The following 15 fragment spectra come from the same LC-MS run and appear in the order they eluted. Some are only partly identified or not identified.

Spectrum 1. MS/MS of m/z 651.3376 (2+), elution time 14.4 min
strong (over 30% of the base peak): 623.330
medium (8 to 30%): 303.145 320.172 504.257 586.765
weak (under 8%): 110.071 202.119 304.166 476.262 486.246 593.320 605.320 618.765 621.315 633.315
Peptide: KPVKDFASC(+57.02)HL, probability 30% / anything else, probability 70%
Annotated peaks: immonium H (110.071)

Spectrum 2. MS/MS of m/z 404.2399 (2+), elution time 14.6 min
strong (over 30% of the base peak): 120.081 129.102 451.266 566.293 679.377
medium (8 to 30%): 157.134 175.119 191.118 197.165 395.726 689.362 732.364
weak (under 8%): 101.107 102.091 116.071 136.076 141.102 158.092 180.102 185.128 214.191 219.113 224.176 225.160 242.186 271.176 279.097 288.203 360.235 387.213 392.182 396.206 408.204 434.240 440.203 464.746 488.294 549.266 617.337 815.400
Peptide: no confident match

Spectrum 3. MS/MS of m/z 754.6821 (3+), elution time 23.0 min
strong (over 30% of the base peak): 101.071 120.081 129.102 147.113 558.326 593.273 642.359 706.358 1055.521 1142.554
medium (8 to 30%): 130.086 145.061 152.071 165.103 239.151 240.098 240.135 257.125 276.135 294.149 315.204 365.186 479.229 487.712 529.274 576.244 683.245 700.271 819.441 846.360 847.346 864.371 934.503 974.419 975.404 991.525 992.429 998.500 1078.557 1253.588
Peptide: QKENGC(+57.02)FQQSGYLLNNAM(+31.99)K, probability 35% / anything else, probability 65%
Annotated peaks: y_1+ (147.113); y_8+ (998.500); y_9+ (1055.521); y_10+ (1142.554); b_7+ (864.371); b_8+ (992.429); y_1-H2O+ (129.102); y_1-NH3+ (130.086); y_11-NH3+ (1253.588); b_2-H2O+ (239.151); b_2-NH3+ (240.135); b_2-H2O++ (120.081); b_6-NH3+ (700.271); b_7-H2O+ (846.360); b_7-NH3+ (847.346); b_8-H2O+ (974.419); b_8-NH3+ (975.404); b_8-H2O++ (487.712); a_1+ (101.071); internal SG (145.061); internal QQ (257.125); internal FQ (276.135)

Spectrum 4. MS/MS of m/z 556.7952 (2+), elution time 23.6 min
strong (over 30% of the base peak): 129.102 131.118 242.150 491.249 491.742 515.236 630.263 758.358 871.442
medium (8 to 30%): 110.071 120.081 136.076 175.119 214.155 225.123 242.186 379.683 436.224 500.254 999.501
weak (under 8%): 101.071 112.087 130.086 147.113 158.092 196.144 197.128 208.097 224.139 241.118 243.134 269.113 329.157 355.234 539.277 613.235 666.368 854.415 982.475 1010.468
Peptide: IQLKDWN(-17.03)GR, probability 70% / anything else, probability 30%
Annotated peaks: y_1+ (175.119); y_3+ (329.157); y_4+ (515.236); y_5+ (630.263); y_6+ (758.358); y_6++ (379.683); y_7+ (871.442); y_7++ (436.224); y_8+ (999.501); y_8++ (500.254); b_2+ (242.150); b_3+ (355.234); y_1-NH3+ (158.092); y_5-NH3+ (613.235); y_7-NH3+ (854.415); y_8-NH3+ (982.475); y_8-H2O++ (491.249); y_8-NH3++ (491.742); b_2-H2O+ (224.139); b_2-NH3+ (225.123); a_2+ (214.155); internal LK (242.186); immonium Q (101.071); immonium R-NH3 (112.087)

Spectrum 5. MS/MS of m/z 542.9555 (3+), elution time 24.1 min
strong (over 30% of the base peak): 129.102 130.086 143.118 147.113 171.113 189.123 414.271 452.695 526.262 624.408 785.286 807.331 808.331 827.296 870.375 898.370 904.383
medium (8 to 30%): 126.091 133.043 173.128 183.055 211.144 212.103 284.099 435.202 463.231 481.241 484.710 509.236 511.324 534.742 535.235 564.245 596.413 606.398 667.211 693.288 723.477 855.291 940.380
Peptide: KATIPLVPNEEC(+57.02)QK, probability 99%
PTMs: carbamidomethylation on C12; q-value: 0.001; Protein's organism: Mus musculus; Order not fixed by the main ion series: K1-I4, C12-Q13
Annotated peaks: y_1+ (147.113); y_3+ (435.202); y_4+ (564.245); y_5+ (693.288); y_6+ (807.331); y_7+ (904.383); y_7++ (452.695); b_4+ (414.271); b_5+ (511.324); b_6+ (624.408); b_7+ (723.477); y_1-H2O+ (129.102); y_1-NH3+ (130.086); b_6-H2O+ (606.398); a_6+ (596.413); immonium C(cam) (133.043)

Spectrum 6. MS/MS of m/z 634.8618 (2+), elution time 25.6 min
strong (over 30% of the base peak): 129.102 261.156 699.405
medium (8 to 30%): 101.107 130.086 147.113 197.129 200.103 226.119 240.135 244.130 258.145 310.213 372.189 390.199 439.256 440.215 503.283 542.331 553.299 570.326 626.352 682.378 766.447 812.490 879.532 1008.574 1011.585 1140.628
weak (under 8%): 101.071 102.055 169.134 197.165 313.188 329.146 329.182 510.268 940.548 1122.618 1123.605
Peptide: KEAQLPVIENK, probability 99%
PTMs: none; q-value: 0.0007; Protein's organism: Mus musculus; Order not fixed by the main ion series: P6-V7
Annotated peaks: y_1+ (147.113); y_2+ (261.156); y_3+ (390.199); y_4+ (503.283); y_6+ (699.405); y_7+ (812.490); y_8+ (940.548); y_9+ (1011.585); y_10+ (1140.628); b_2+ (258.145); b_3+ (329.182); b_5+ (570.326); b_7+ (766.447); b_8+ (879.532); b_9+ (1008.574); b_10+ (1122.618); y_1-H2O+ (129.102); y_1-NH3+ (130.086); y_2-NH3+ (244.130); y_3-H2O+ (372.189); y_6-NH3+ (682.378); y_10-NH3+ (1123.605); b_2-H2O+ (240.135); b_4-NH3+ (440.215); b_5-NH3+ (553.299); a_1+ (101.107); a_5+ (542.331); prec-NH3++ (626.352); internal PV-CO (169.134); internal PV (197.129); internal AQ (200.103); internal LPV (310.213); internal AQL (313.188); internal EAQ (329.146); internal PVIE (439.256); immonium Q (101.071); immonium E (102.055)

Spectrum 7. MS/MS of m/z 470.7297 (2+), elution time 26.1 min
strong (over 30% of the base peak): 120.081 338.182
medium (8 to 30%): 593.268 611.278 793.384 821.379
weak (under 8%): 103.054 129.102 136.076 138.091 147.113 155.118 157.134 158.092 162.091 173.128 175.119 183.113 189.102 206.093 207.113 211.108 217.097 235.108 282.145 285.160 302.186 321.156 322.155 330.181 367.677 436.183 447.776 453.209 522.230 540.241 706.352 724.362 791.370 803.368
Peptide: FS(-18.01)IASDYR, probability 70% / anything else, probability 30%
Annotated peaks: y_1+ (175.119); y_2+ (338.182); y_3+ (453.209); y_4+ (540.241); y_5+ (611.278); y_6+ (724.362); y_7+ (793.384); b_2+ (217.097); b_3+ (330.181); y_1-NH3+ (158.092); y_2-NH3+ (321.156); y_3-NH3+ (436.183); y_4-H2O+ (522.230); y_5-H2O+ (593.268); y_6-H2O+ (706.352); a_2+ (189.102); a_3+ (302.186); internal S(-18.01)I-CO (155.118); internal S(-18.01)I (183.113); immonium F (120.081); immonium Y (136.076)

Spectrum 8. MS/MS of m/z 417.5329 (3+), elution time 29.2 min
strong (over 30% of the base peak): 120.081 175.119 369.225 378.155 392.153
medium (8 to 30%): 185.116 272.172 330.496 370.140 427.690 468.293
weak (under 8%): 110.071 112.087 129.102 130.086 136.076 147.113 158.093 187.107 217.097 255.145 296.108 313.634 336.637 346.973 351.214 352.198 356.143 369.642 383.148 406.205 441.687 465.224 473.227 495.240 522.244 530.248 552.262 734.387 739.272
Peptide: FNPVTGEVPPR with a calcium ion in place of two protons (+37.947 Da) (unlocalised), probability 90%
Annotated peaks: y_1+ (175.119); y_2+ (272.172); y_3+ (369.225); y_3++ (185.116); y_4+ (468.293); y_9++ (495.240); y_9+++ (330.496); y_10++ (552.262); y_1-NH3+ (158.093); y_2-NH3+ (255.145); y_3-H2O+ (351.214); y_3-NH3+ (352.198); immonium R-NH3 (112.087); immonium F (120.081)

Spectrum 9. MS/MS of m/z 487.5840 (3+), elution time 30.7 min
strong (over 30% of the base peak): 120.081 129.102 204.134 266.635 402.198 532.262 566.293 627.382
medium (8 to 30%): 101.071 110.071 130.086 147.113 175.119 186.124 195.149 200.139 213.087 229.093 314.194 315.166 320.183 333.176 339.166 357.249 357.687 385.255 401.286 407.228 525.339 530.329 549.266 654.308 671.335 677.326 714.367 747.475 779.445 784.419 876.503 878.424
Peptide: KGTDFQLN(-17.03)QLEGK, probability 45% / KGTDFQLNQ(-17.03)LEGK, probability 25% / anything else, probability 30%
The fragments leave the site open.
Annotated peaks under the best match: y_1+ (147.113); y_2+ (204.134); y_3+ (333.176); y_6+ (671.335); y_7+ (784.419); b_2+ (186.124); b_4+ (402.198); b_5+ (549.266); b_6+ (677.326); b_6++ (339.166); y_1-H2O+ (129.102); y_1-NH3+ (130.086); y_3-H2O+ (315.166); y_6-NH3+ (654.308); immonium Q (101.071); immonium F (120.081)

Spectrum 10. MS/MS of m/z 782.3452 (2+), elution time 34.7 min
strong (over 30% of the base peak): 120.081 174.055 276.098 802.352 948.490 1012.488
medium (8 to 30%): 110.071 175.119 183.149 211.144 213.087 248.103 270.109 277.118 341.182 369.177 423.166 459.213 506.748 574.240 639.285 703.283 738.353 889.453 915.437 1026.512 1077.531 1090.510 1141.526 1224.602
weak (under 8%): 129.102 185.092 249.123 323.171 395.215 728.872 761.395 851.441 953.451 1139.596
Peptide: GW(+31.99)FEPIVEDM(+15.99)HR, probability 80% / GW(+31.99)FEPIVEDMH(+15.99)R, probability 10%
The fragments leave the site open.
Protein's organism: Mus musculus
Annotated peaks under the best match: y_1+ (175.119); y_3+ (459.213); y_4+ (574.240); y_5+ (703.283); y_6+ (802.352); y_7+ (915.437); y_8+ (1012.488); y_8++ (506.748); y_9+ (1141.526); b_2+ (276.098); b_3+ (423.166); y_3-CH4SO+ (395.215); y_5-CH4SO+ (639.285); y_6-CH4SO+ (738.353); y_7-CH4SO+ (851.441); y_8-CH4SO+ (948.490); y_9-CH4SO+ (1077.531); y_10-CH4SO+ (1224.602); a_2+ (248.103); internal PI-CO (183.149); internal PI (211.144); internal FE-CO (249.123); internal FE (277.118); immonium H (110.071); immonium F (120.081)

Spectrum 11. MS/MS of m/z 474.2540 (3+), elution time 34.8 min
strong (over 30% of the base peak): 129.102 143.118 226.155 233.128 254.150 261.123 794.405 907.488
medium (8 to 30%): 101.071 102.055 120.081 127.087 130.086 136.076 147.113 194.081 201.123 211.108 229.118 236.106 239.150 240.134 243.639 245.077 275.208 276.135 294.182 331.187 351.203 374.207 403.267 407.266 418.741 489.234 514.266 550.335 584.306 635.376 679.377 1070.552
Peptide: (+26.02)-VQPYLDEFQKK, probability 90%
PTMs: an acetaldehyde adduct on the N-terminus; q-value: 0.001; Order not fixed by the main ion series: V1-Q2
Annotated peaks: y_1+ (147.113); y_2+ (275.208); y_3+ (403.267); y_4+ (550.335); y_5+ (679.377); y_6+ (794.405); y_7+ (907.488); y_8+ (1070.552); y_9++ (584.306); b_2+ (254.150); b_3+ (351.203); b_4+ (514.266); y_1-H2O+ (129.102); y_1-NH3+ (130.086); y_5-H2O++ (331.187); a_2+ (226.155); internal LD-CO (201.123); internal LD (229.118); internal PY-CO (233.128); internal DE (245.077); internal PY (261.123); internal FQ (276.135); internal PYL (374.207); internal PYLD (489.234); immonium Q (101.071); immonium E (102.055); immonium F (120.081); immonium Y (136.076)

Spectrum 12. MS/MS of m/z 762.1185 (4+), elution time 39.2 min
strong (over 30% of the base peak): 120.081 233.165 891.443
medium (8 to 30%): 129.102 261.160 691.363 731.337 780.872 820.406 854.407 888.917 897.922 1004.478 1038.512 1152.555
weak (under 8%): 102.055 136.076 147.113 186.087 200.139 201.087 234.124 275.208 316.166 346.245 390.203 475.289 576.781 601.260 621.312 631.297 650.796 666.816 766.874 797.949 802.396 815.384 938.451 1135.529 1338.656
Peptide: FLEEAKN(+0.98)HYQAEVFSVNFAESEEAKK, probability 80% / FLEEAKNHYQ(+0.98)AEVFSVNFAESEEAKK, probability 10%
The fragments leave the site open.
Annotated peaks under the best match: y_1+ (147.113); y_2+ (275.208); y_3+ (346.245); y_4+ (475.289); y_6+ (691.363); y_7+ (820.406); y_8+ (891.443); y_9+ (1038.512); y_10+ (1152.555); y_10++ (576.781); y_12+ (1338.656); b_2+ (261.160); b_3+ (390.203); b_10++ (631.297); b_11++ (666.816); b_12++ (731.337); b_13++ (780.872); b_14++ (854.407); b_15++ (897.922); b_17++ (1004.478); y_1-H2O+ (129.102); y_7-H2O+ (802.396); y_10-NH3+ (1135.529); b_15-H2O++ (888.917); b_16-H2O++ (938.451); a_2+ (233.165); internal AK (200.139); internal EA (201.087); immonium E (102.055); immonium F (120.081); immonium Y (136.076)

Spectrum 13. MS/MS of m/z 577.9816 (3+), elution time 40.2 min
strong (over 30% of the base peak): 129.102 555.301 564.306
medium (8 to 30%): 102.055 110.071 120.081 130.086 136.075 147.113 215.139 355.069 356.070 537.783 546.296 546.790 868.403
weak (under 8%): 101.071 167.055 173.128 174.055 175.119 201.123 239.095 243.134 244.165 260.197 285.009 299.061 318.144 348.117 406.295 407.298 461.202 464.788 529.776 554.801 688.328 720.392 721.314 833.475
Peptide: KNNGKEDLIW(+31.99)EILK, probability 40% / anything else, probability 60%
Annotated peaks: y_1+ (147.113); y_2+ (260.197); y_5+ (720.392); y_6+ (833.475); y_1-H2O+ (129.102); y_1-NH3+ (130.086); y_7-H2O++ (464.788); immonium E (102.055)

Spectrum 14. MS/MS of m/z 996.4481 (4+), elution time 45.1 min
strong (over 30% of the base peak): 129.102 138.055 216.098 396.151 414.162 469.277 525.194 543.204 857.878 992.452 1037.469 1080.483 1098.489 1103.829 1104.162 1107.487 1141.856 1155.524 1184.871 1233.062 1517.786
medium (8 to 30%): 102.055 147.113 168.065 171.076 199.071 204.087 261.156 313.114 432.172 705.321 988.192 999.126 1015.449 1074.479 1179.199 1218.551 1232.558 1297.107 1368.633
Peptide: ESNTELAEDC(+57.02)EIKHLGQSLDC(+57.02)NANVYMRPW(+31.99)ENK, probability 35% / anything else, probability 65%
Annotated peaks: y_1+ (147.113); y_2+ (261.156); y_5+ (705.321); y_7+ (992.452); y_8+ (1155.524); y_10+ (1368.633); y_18++ (1107.487); y_20++ (1232.558); y_27+++ (1103.829); b_4+ (432.172); y_1-H2O+ (129.102); y_18-H2O++ (1098.489); b_2-H2O+ (199.071); b_3-H2O+ (313.114); b_4-H2O+ (414.162); b_5-H2O+ (543.204); a_1+ (102.055); y_27+++ isotope (1104.162); y_20++ isotope (1233.062)

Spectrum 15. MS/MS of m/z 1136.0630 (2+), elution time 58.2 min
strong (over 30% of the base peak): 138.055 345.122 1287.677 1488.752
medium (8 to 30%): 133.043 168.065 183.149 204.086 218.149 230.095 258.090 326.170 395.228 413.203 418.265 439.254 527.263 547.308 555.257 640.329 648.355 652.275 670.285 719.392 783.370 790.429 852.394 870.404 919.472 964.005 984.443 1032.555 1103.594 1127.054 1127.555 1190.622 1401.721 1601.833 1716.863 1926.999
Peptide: C(+57.02)PSPIDLSNPSALEAATESLAK, probability 99%
PTMs: carbamidomethylation on C1; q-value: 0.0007; Protein's organism: Mus musculus; Order not fixed by the main ion series: C1-P2, P4-I5, S19-L20, A21-K22
Annotated peaks: y_2+ (218.149); y_4+ (418.265); y_5+ (547.308); y_6+ (648.355); y_7+ (719.392); y_8+ (790.429); y_9+ (919.472); y_10+ (1032.555); y_11+ (1103.594); y_12+ (1190.622); y_13+ (1287.677); y_14+ (1401.721); y_15+ (1488.752); y_16+ (1601.833); y_17+ (1716.863); y_19+ (1926.999); y_19++ (964.005); b_2+ (258.090); b_3+ (345.122); b_5+ (555.257); b_6+ (670.285); b_7+ (783.370); b_8+ (870.404); b_9+ (984.443); b_6-H2O+ (652.275); b_8-H2O+ (852.394); a_1+ (133.043); a_2+ (230.095); a_5+ (527.263); prec-H2O++ (1127.054); prec-NH3++ (1127.555); internal PID (326.170); internal PSPI (395.228); internal SPID (413.203); internal PIDL (439.254); internal PIDLSN (640.329)

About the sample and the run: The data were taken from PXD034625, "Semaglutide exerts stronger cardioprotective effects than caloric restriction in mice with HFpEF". Organism(s): Mus musculus. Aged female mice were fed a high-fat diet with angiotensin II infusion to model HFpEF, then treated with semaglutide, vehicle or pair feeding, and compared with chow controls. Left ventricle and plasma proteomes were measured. The sample: material: blood plasma. Proteolytic enzyme: trypsin. The method of fragmentation was HCD.